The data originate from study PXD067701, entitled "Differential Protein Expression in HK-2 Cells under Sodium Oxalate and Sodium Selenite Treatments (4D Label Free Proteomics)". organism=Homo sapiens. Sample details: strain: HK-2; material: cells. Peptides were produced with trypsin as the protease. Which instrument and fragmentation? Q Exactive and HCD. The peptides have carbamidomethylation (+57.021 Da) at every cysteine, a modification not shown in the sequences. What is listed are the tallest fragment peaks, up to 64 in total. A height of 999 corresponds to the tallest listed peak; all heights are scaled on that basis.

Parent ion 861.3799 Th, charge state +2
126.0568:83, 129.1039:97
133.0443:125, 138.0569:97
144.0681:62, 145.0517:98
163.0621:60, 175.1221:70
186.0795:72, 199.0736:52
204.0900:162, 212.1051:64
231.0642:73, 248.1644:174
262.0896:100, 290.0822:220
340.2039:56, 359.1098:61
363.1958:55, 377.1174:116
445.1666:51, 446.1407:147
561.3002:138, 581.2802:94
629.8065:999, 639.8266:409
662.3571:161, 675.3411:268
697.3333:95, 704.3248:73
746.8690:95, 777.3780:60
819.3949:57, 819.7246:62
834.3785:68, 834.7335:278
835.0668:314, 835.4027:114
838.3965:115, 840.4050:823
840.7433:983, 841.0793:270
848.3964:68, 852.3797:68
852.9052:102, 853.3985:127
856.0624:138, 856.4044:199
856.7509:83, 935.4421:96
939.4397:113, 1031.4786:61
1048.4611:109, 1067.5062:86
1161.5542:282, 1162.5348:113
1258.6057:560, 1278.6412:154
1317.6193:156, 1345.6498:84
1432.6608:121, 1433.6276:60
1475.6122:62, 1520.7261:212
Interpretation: CESSPPESADTPTSTR, 99%
Modified residues: only the fixed ones
Formula: C67H108N20O31S
Matched intensity: 34%
Bond coverage: 11 of 15
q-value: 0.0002
Precursor neutral mass: 1720.745 Da
Order taken from the database: C1-E2, P6-E7, P12-T13, S14-T15
Annotation:
mz,ion
175.1221,y(1)
363.1958,y(3)
561.3002,y(5)
662.3571,y(6)
777.3780,y(7)
848.3964,y(8)
935.4421,y(9)
1161.5542,y(11)
581.2802,y(11)^2
1258.6057,y(12)
629.8065,y(12)^2
1345.6498,y(13)
1432.6608,y(14)
290.0822,b(2)
377.1174,b(3)
359.1098,b(3)-H2O
446.1407,b(4)-H2O
133.0443,a(1)
262.0896,a(2)
852.3797,parent-H2O^2